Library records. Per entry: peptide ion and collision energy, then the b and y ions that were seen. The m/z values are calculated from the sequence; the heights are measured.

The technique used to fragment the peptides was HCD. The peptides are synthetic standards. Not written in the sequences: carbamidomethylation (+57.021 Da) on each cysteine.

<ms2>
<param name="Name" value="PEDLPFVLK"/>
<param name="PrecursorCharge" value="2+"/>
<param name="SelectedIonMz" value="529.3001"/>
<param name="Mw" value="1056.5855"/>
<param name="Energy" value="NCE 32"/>
<ms2>
  <Peak mz="147.113" intensity="73" ann="y1"/>
  <Peak mz="227.103" intensity="70" ann="b2"/>
  <Peak mz="260.197" intensity="62" ann="y2"/>
  <Peak mz="342.130" intensity="76" ann="b3"/>
  <Peak mz="359.265" intensity="16" ann="y3"/>
  <Peak mz="455.214" intensity="44" ann="b4"/>
  <Peak mz="552.266" intensity="10" ann="b5"/>
  <Peak mz="603.386" intensity="96" ann="y5"/>
  <Peak mz="699.335" intensity="30" ann="b6"/>
  <Peak mz="716.471" intensity="28" ann="y6"/>
  <Peak mz="798.403" intensity="21" ann="b7"/>
  <Peak mz="831.497" intensity="100" ann="y7"/>
  <Peak mz="960.540" intensity="85" ann="y8"/>
</ms2>
</ms2>

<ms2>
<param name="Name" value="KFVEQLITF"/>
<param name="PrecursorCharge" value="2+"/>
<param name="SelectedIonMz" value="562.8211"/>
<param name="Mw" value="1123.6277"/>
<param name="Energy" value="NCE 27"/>
<ms2>
  <Peak mz="166.086" intensity="45" ann="y1"/>
  <Peak mz="267.134" intensity="100" ann="y2"/>
  <Peak mz="276.171" intensity="1" ann="b2"/>
  <Peak mz="316.674" intensity="2" ann="b5(2+)"/>
  <Peak mz="373.216" intensity="4" ann="b6(2+)"/>
  <Peak mz="375.239" intensity="5" ann="b3"/>
  <Peak mz="380.218" intensity="2" ann="y3"/>
  <Peak mz="429.758" intensity="2" ann="b7(2+)"/>
  <Peak mz="480.282" intensity="26" ann="b8(2+)"/>
  <Peak mz="493.302" intensity="1" ann="y4"/>
  <Peak mz="504.282" intensity="3" ann="b4"/>
  <Peak mz="621.361" intensity="1" ann="y5"/>
  <Peak mz="632.340" intensity="14" ann="b5"/>
  <Peak mz="745.424" intensity="49" ann="b6"/>
  <Peak mz="750.403" intensity="1" ann="y6"/>
  <Peak mz="858.508" intensity="80" ann="b7"/>
  <Peak mz="959.556" intensity="27" ann="b8"/>
</ms2>
</ms2>

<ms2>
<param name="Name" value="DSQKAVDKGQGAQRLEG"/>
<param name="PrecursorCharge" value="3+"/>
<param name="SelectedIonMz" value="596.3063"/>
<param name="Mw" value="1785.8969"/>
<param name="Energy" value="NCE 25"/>
<ms2>
  <Peak mz="203.066" intensity="6" ann="b2"/>
  <Peak mz="205.082" intensity="2" ann="y2"/>
  <Peak mz="318.166" intensity="2" ann="y3"/>
  <Peak mz="331.125" intensity="7" ann="b3"/>
  <Peak mz="429.725" intensity="3" ann="y8(2+)"/>
  <Peak mz="436.727" intensity="2" ann="b8(2+)"/>
  <Peak mz="458.236" intensity="9" ann="y9(2+)"/>
  <Peak mz="459.220" intensity="5" ann="b4"/>
  <Peak mz="465.238" intensity="3" ann="b9(2+)"/>
  <Peak mz="474.267" intensity="4" ann="y4"/>
  <Peak mz="522.283" intensity="18" ann="y10(2+)"/>
  <Peak mz="529.267" intensity="17" ann="b10(2+)"/>
  <Peak mz="530.257" intensity="14" ann="b5"/>
  <Peak mz="579.797" intensity="17" ann="y11(2+)"/>
  <Peak mz="593.297" intensity="2" ann="b12(2+)"/>
  <Peak mz="602.326" intensity="9" ann="y5"/>
  <Peak mz="629.325" intensity="39" ann="b6"/>
  <Peak mz="629.331" intensity="39" ann="y12(2+)"/>
  <Peak mz="664.849" intensity="100" ann="y13(2+)"/>
  <Peak mz="673.363" intensity="7" ann="y6"/>
  <Peak mz="728.897" intensity="47" ann="y14(2+)"/>
  <Peak mz="730.384" intensity="28" ann="y7"/>
  <Peak mz="735.376" intensity="4" ann="b14(2+)"/>
  <Peak mz="744.352" intensity="12" ann="b7"/>
  <Peak mz="792.926" intensity="4" ann="y15(2+)"/>
  <Peak mz="858.443" intensity="4" ann="y8"/>
  <Peak mz="872.447" intensity="6" ann="b8"/>
  <Peak mz="915.464" intensity="8" ann="y9"/>
  <Peak mz="929.469" intensity="2" ann="b9"/>
</ms2>
</ms2>

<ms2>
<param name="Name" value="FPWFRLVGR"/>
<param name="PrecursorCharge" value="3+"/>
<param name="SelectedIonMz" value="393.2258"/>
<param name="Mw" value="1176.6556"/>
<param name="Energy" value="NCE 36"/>
<ms2>
  <Peak mz="175.119" intensity="16" ann="y1"/>
  <Peak mz="232.140" intensity="8" ann="y2"/>
  <Peak mz="245.128" intensity="1" ann="b2"/>
  <Peak mz="300.701" intensity="4" ann="y5(2+)"/>
  <Peak mz="331.209" intensity="9" ann="y3"/>
  <Peak mz="374.235" intensity="36" ann="y6(2+)"/>
  <Peak mz="431.208" intensity="2" ann="b3"/>
  <Peak mz="444.293" intensity="21" ann="y4"/>
  <Peak mz="467.275" intensity="100" ann="y7(2+)"/>
  <Peak mz="515.801" intensity="33" ann="y8(2+)"/>
  <Peak mz="600.394" intensity="1" ann="y5"/>
  <Peak mz="747.462" intensity="1" ann="y6"/>
</ms2>
</ms2>

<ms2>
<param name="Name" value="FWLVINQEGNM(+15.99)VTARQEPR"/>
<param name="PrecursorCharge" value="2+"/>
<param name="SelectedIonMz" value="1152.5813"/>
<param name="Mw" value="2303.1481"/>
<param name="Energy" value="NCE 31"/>
<ms2>
  <Peak mz="175.119" intensity="8" ann="y1"/>
  <Peak mz="272.172" intensity="100" ann="y2"/>
  <Peak mz="334.155" intensity="26" ann="b2"/>
  <Peak mz="401.214" intensity="4" ann="y3"/>
  <Peak mz="447.239" intensity="30" ann="b3"/>
  <Peak mz="529.273" intensity="5" ann="y4"/>
  <Peak mz="546.307" intensity="16" ann="b4"/>
  <Peak mz="637.817" intensity="8" ann="y11(2+)"/>
  <Peak mz="659.392" intensity="4" ann="b5"/>
  <Peak mz="702.338" intensity="3" ann="y12(2+)"/>
  <Peak mz="756.411" intensity="6" ann="y6"/>
  <Peak mz="956.527" intensity="4" ann="y8"/>
  <Peak mz="1103.563" intensity="6" ann="y9"/>
  <Peak mz="1274.627" intensity="5" ann="y11"/>
  <Peak mz="1403.670" intensity="4" ann="y12"/>
</ms2>
</ms2>

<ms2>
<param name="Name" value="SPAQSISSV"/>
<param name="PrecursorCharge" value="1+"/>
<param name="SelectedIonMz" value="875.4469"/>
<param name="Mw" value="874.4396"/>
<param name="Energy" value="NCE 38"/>
<ms2>
  <Peak mz="118.086" intensity="2" ann="y1"/>
  <Peak mz="185.092" intensity="91" ann="b2"/>
  <Peak mz="205.118" intensity="10" ann="y2"/>
  <Peak mz="256.129" intensity="100" ann="b3"/>
  <Peak mz="292.150" intensity="6" ann="y3"/>
  <Peak mz="384.188" intensity="74" ann="b4"/>
  <Peak mz="471.220" intensity="29" ann="b5"/>
  <Peak mz="584.304" intensity="5" ann="b6"/>
  <Peak mz="671.336" intensity="1" ann="b7"/>
</ms2>
</ms2>

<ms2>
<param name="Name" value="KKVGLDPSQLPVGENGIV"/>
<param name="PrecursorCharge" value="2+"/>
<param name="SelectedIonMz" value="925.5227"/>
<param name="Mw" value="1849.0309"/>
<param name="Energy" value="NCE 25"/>
<ms2>
  <Peak mz="118.086" intensity="1" ann="y1"/>
  <Peak mz="231.170" intensity="1" ann="y2"/>
  <Peak mz="257.197" intensity="3" ann="b2"/>
  <Peak mz="356.266" intensity="3" ann="b3"/>
  <Peak mz="402.235" intensity="1" ann="y4"/>
  <Peak mz="526.371" intensity="5" ann="b5"/>
  <Peak mz="531.277" intensity="1" ann="y5"/>
  <Peak mz="533.816" intensity="1" ann="b10(2+)"/>
  <Peak mz="588.299" intensity="4" ann="y6"/>
  <Peak mz="631.877" intensity="2" ann="b12(2+)"/>
  <Peak mz="641.398" intensity="60" ann="b6"/>
  <Peak mz="660.388" intensity="1" ann="b13(2+)"/>
  <Peak mz="687.367" intensity="1" ann="y7"/>
  <Peak mz="724.909" intensity="7" ann="b14(2+)"/>
  <Peak mz="781.930" intensity="15" ann="b15(2+)"/>
  <Peak mz="784.420" intensity="33" ann="y8"/>
  <Peak mz="810.441" intensity="34" ann="b16(2+)"/>
  <Peak mz="825.483" intensity="2" ann="b8"/>
  <Peak mz="861.475" intensity="2" ann="y17(2+)"/>
  <Peak mz="866.983" intensity="100" ann="b17(2+)"/>
  <Peak mz="897.504" intensity="7" ann="y9"/>
  <Peak mz="953.541" intensity="7" ann="b9"/>
  <Peak mz="1025.563" intensity="1" ann="y10"/>
  <Peak mz="1066.625" intensity="30" ann="b10"/>
  <Peak mz="1209.647" intensity="26" ann="y12"/>
  <Peak mz="1262.747" intensity="7" ann="b12"/>
  <Peak mz="1324.674" intensity="1" ann="y13"/>
  <Peak mz="1448.811" intensity="1" ann="b14"/>
</ms2>
</ms2>

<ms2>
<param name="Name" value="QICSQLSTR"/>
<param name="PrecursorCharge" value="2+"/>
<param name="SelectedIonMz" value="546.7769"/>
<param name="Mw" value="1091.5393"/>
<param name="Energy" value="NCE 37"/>
<ms2>
  <Peak mz="175.119" intensity="18" ann="y1"/>
  <Peak mz="242.150" intensity="8" ann="b2"/>
  <Peak mz="276.167" intensity="8" ann="y2"/>
  <Peak mz="363.199" intensity="33" ann="y3"/>
  <Peak mz="402.181" intensity="1" ann="b3"/>
  <Peak mz="426.206" intensity="1" ann="y7(2+)"/>
  <Peak mz="476.283" intensity="32" ann="y4"/>
  <Peak mz="489.213" intensity="4" ann="b4"/>
  <Peak mz="604.341" intensity="21" ann="y5"/>
  <Peak mz="691.373" intensity="57" ann="y6"/>
  <Peak mz="817.387" intensity="1" ann="b7"/>
  <Peak mz="851.404" intensity="100" ann="y7"/>
  <Peak mz="964.488" intensity="8" ann="y8"/>
</ms2>
</ms2>

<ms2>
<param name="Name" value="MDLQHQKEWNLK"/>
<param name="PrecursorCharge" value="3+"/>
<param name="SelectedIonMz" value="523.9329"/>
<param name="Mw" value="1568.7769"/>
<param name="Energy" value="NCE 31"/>
<ms2>
  <Peak mz="147.113" intensity="26" ann="y1"/>
  <Peak mz="247.075" intensity="22" ann="b2"/>
  <Peak mz="260.197" intensity="11" ann="y2"/>
  <Peak mz="360.159" intensity="2" ann="b3"/>
  <Peak mz="374.240" intensity="6" ann="y3"/>
  <Peak mz="377.171" intensity="1" ann="b6(2+)"/>
  <Peak mz="409.232" intensity="2" ann="y6(2+)"/>
  <Peak mz="473.261" intensity="3" ann="y7(2+)"/>
  <Peak mz="505.740" intensity="3" ann="b8(2+)"/>
  <Peak mz="541.791" intensity="28" ann="y8(2+)"/>
  <Peak mz="560.319" intensity="9" ann="y4"/>
  <Peak mz="598.779" intensity="1" ann="b9(2+)"/>
  <Peak mz="605.820" intensity="9" ann="y9(2+)"/>
  <Peak mz="655.801" intensity="5" ann="b10(2+)"/>
  <Peak mz="662.362" intensity="40" ann="y10(2+)"/>
  <Peak mz="689.362" intensity="7" ann="y5"/>
  <Peak mz="719.875" intensity="100" ann="y11(2+)"/>
  <Peak mz="817.457" intensity="9" ann="y6"/>
  <Peak mz="881.430" intensity="1" ann="b7"/>
  <Peak mz="945.515" intensity="5" ann="y7"/>
  <Peak mz="1082.574" intensity="6" ann="y8"/>
</ms2>
</ms2>

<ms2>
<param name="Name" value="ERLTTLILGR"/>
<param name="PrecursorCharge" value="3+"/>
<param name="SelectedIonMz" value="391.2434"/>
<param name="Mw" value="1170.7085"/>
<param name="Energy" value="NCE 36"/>
<ms2>
  <Peak mz="173.116" intensity="1" ann="y3(2+)"/>
  <Peak mz="175.119" intensity="36" ann="y1"/>
  <Peak mz="232.140" intensity="35" ann="y2"/>
  <Peak mz="286.151" intensity="13" ann="b2"/>
  <Peak mz="345.224" intensity="100" ann="y3"/>
  <Peak mz="399.235" intensity="4" ann="b3"/>
  <Peak mz="458.309" intensity="60" ann="y4"/>
  <Peak mz="499.306" intensity="1" ann="b9(2+)"/>
  <Peak mz="500.283" intensity="8" ann="b4"/>
  <Peak mz="571.393" intensity="9" ann="y5"/>
  <Peak mz="601.330" intensity="28" ann="b5"/>
  <Peak mz="672.440" intensity="1" ann="y6"/>
  <Peak mz="714.414" intensity="21" ann="b6"/>
  <Peak mz="827.499" intensity="1" ann="b7"/>
</ms2>
</ms2>

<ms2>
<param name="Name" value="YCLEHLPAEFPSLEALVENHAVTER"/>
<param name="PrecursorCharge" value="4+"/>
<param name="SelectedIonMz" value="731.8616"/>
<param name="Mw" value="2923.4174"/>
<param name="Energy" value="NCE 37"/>
<ms2>
  <Peak mz="175.119" intensity="27" ann="y1"/>
  <Peak mz="304.162" intensity="7" ann="y2"/>
  <Peak mz="324.101" intensity="20" ann="b2"/>
  <Peak mz="352.147" intensity="5" ann="b5(2+)"/>
  <Peak mz="356.690" intensity="14" ann="y6(2+)"/>
  <Peak mz="405.209" intensity="30" ann="y3"/>
  <Peak mz="408.689" intensity="5" ann="b6(2+)"/>
  <Peak mz="413.712" intensity="9" ann="y7(2+)"/>
  <Peak mz="437.185" intensity="8" ann="b3"/>
  <Peak mz="457.215" intensity="3" ann="b7(2+)"/>
  <Peak mz="478.233" intensity="10" ann="y8(2+)"/>
  <Peak mz="492.734" intensity="5" ann="b8(2+)"/>
  <Peak mz="504.278" intensity="27" ann="y4"/>
  <Peak mz="527.767" intensity="22" ann="y9(2+)"/>
  <Peak mz="555.625" intensity="8" ann="y15(3+)"/>
  <Peak mz="557.255" intensity="6" ann="b9(2+)"/>
  <Peak mz="566.228" intensity="7" ann="b4"/>
  <Peak mz="575.315" intensity="49" ann="y5"/>
  <Peak mz="584.309" intensity="20" ann="y10(2+)"/>
  <Peak mz="619.828" intensity="24" ann="y11(2+)"/>
  <Peak mz="630.790" intensity="1" ann="b10(2+)"/>
  <Peak mz="679.316" intensity="2" ann="b11(2+)"/>
  <Peak mz="684.349" intensity="17" ann="y12(2+)"/>
  <Peak mz="703.287" intensity="52" ann="b5"/>
  <Peak mz="712.374" intensity="31" ann="y6"/>
  <Peak mz="740.891" intensity="14" ann="y13(2+)"/>
  <Peak mz="741.387" intensity="11" ann="y20(3+)"/>
  <Peak mz="784.407" intensity="22" ann="y14(2+)"/>
  <Peak mz="816.371" intensity="100" ann="b6"/>
  <Peak mz="826.417" intensity="46" ann="y7"/>
  <Peak mz="832.934" intensity="21" ann="y15(2+)"/>
  <Peak mz="906.468" intensity="2" ann="y16(2+)"/>
  <Peak mz="913.424" intensity="4" ann="b7"/>
  <Peak mz="955.459" intensity="85" ann="y8"/>
  <Peak mz="984.461" intensity="14" ann="b8"/>
  <Peak mz="1054.528" intensity="70" ann="y9"/>
  <Peak mz="1113.503" intensity="32" ann="b9"/>
  <Peak mz="1167.612" intensity="32" ann="y10"/>
  <Peak mz="1238.649" intensity="28" ann="y11"/>
  <Peak mz="1260.572" intensity="14" ann="b10"/>
  <Peak mz="1367.691" intensity="16" ann="y12"/>
  <Peak mz="1480.775" intensity="4" ann="y13"/>
  <Peak mz="1567.807" intensity="4" ann="y14"/>
  <Peak mz="1664.860" intensity="4" ann="y15"/>
</ms2>
</ms2>

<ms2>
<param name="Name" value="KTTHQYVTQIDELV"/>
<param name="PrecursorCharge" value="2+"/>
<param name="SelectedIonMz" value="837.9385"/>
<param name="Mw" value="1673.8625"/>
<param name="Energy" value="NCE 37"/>
<ms2>
  <Peak mz="118.086" intensity="20" ann="y1"/>
  <Peak mz="231.170" intensity="51" ann="y2"/>
  <Peak mz="429.727" intensity="48" ann="b7(2+)"/>
  <Peak mz="468.257" intensity="37" ann="b4"/>
  <Peak mz="480.251" intensity="34" ann="b8(2+)"/>
  <Peak mz="544.280" intensity="59" ann="b9(2+)"/>
  <Peak mz="596.315" intensity="36" ann="b5"/>
  <Peak mz="600.822" intensity="15" ann="b10(2+)"/>
  <Peak mz="658.336" intensity="43" ann="b11(2+)"/>
  <Peak mz="759.378" intensity="58" ann="b6"/>
  <Peak mz="858.447" intensity="100" ann="b7"/>
  <Peak mz="959.495" intensity="42" ann="b8"/>
  <Peak mz="1087.553" intensity="66" ann="b9"/>
  <Peak mz="1200.637" intensity="13" ann="b10"/>
  <Peak mz="1315.664" intensity="18" ann="b11"/>
</ms2>
</ms2>

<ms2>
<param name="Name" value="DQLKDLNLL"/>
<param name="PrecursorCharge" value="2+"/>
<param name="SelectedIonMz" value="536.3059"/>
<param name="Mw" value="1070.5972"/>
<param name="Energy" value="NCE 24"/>
<ms2>
  <Peak mz="132.102" intensity="23" ann="y1"/>
  <Peak mz="244.093" intensity="35" ann="b2"/>
  <Peak mz="245.186" intensity="23" ann="y2"/>
  <Peak mz="357.177" intensity="8" ann="b3"/>
  <Peak mz="359.229" intensity="2" ann="y3"/>
  <Peak mz="414.217" intensity="31" ann="b7(2+)"/>
  <Peak mz="470.759" intensity="30" ann="b8(2+)"/>
  <Peak mz="478.792" intensity="1" ann="y8(2+)"/>
  <Peak mz="485.272" intensity="1" ann="b4"/>
  <Peak mz="587.340" intensity="1" ann="y5"/>
  <Peak mz="600.299" intensity="2" ann="b5"/>
  <Peak mz="713.383" intensity="9" ann="b6"/>
  <Peak mz="715.435" intensity="12" ann="y6"/>
  <Peak mz="827.426" intensity="100" ann="b7"/>
  <Peak mz="828.519" intensity="10" ann="y7"/>
  <Peak mz="940.510" intensity="27" ann="b8"/>
</ms2>
</ms2>